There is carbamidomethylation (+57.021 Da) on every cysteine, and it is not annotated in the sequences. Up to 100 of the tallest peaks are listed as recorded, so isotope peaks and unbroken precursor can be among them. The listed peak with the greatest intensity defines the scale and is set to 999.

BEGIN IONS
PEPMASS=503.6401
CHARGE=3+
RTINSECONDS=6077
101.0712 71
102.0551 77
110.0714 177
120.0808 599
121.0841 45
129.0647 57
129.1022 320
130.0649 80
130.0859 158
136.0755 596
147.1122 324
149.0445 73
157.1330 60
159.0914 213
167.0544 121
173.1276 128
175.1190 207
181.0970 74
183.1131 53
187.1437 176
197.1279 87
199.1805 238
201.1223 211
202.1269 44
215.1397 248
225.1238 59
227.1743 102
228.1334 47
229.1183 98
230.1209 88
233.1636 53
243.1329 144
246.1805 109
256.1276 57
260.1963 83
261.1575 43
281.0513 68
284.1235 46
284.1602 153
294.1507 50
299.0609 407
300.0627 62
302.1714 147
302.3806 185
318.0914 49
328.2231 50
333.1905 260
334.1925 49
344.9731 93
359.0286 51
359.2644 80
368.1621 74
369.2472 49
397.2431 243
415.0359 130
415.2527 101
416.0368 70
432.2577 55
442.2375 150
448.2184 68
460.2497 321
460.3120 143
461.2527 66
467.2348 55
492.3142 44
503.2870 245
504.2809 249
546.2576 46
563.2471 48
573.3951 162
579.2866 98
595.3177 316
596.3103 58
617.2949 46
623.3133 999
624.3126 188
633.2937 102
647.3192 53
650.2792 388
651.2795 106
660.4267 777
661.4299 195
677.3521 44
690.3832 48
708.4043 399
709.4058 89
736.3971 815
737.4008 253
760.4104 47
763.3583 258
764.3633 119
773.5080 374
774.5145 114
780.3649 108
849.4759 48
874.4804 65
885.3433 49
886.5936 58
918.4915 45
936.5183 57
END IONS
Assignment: RTTTYLISLTLVK
Chance of being right: 0.99
Formula: C69H121N17O20; Theoretical neutral mass: 1507.8974 Da; Cleavages seen: 9 of 12; Measured neutral mass: 1507.898 Da; Order not shown by the fragments: R1-T4
What each peak is: y1 = 147.1122; y2 = 246.1805; y3 = 359.2644; y4 = 460.3120; y5 = 573.3951; y6 = 660.4267; y7 = 773.5080; y8 = 886.5936; b4 = 460.2497; b5 = 623.3133; b6 = 736.3971; b7 = 849.4759; b8 = 936.5183; y1-H2O = 129.1022; y1-NH3 = 130.0859; b4-H2O = 442.2375; a4 = 432.2577; a5 = 595.3177; a6 = 708.4043; int(SLT-H2O) = 284.1602; int(SLT) = 302.1714; int(LTL) = 328.2231; int(ISLT) = 415.2527; imm. Y = 136.0755; b4 13C = 461.2527; b5 13C = 624.3126; y6 13C = 661.4299; a6 13C = 709.4058; b6 13C = 737.4008; y7 13C = 774.5145

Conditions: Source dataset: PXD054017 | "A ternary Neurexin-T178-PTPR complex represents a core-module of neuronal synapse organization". The study's record names Mus musculus and Rattus norvegicus. Experimental condition: material: brain membrane fraction; treatment: none (input membranes); method: Q Exactive HF-X, HCD top25. Protease used: trypsin. For these spectra the fragmentation method was HCD.